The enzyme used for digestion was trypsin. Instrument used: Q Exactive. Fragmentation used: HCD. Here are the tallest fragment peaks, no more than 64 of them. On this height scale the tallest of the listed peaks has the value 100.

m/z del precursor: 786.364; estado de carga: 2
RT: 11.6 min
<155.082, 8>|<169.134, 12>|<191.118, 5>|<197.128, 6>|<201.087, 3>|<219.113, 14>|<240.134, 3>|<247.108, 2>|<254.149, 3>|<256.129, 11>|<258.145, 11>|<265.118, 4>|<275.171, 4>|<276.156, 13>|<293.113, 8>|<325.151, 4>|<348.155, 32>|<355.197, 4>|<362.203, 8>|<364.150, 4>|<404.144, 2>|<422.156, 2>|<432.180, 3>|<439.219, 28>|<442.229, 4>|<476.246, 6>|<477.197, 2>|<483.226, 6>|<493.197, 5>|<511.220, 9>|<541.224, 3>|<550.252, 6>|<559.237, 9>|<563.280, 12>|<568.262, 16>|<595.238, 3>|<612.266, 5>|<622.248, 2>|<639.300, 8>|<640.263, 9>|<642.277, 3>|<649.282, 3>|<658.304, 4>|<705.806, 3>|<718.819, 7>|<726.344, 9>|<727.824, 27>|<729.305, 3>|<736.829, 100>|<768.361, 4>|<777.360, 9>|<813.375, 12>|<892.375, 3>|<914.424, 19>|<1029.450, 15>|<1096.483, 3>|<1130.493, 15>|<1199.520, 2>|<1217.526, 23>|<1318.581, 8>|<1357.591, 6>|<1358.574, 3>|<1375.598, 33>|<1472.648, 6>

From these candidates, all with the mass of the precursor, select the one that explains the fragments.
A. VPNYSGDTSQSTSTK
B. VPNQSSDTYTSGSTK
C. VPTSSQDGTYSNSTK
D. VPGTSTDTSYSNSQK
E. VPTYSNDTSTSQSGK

The answer is D, VPGTSTDTSYSNSQK. b and y ions matched in the spectrum: 4 for A, 4 for B, 4 for C, 20 for D and 4 for E.

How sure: 0.99
Assignments: 275.17 is y2, 362.20 is y3, 476.25 is y4, 563.28 is y5, 726.34 is y6, 813.38 is y7, 914.42 is y8, 1029.45 is y9, 1130.49 is y10, 1217.53 is y11, 1318.58 is y12, 1375.60 is y13, 1472.65 is y14, 736.83 is y14++, 197.13 is b2, 254.15 is b3, 355.20 is b4, 442.23 is b5, 658.30 is b7, 1096.48 is b11, 258.15 is y2-NH3, 1199.52 is y11-H2O, 1357.59 is y13-H2O, 1358.57 is y13-NH3, 727.82 is y14-H2O++, 169.13 is a2, 777.36 is precursor-H2O++, 155.08 is internal-PG, 256.13 is internal-PGT, 559.24 is internal-PGTSTD